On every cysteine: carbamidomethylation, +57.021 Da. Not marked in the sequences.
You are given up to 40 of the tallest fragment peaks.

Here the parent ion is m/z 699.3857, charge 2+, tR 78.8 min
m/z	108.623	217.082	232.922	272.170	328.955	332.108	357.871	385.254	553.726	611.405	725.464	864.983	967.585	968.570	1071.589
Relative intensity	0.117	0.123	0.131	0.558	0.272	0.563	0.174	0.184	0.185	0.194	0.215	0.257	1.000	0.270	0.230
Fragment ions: b2 at 217.082 | y2 at 272.170 | b3 at 332.108 | y3 at 385.254 | y6 at 725.464 | y8 at 967.585
Top hit: SEDVIENLLIPR [0.99]
Modified residues: none | Theoretical neutral mass: 1396.7562 Da | Error: +0.5 ppm | Explained intensity: 59% | Backbone bonds with an ion: 6 of 11 | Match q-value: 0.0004 | Protein's organism: Paramecium tetraurelia | Precursor neutral mass: 1396.757 Da | Order not shown by the fragments: S1-E2, I5-E6, N7-L9, P11-R12

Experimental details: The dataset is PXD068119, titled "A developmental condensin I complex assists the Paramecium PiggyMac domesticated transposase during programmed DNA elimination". The sample was obtained from Paramecium tetraurelia. Digested with trypsin. Instrument for these spectra: timsTOF Pro 2.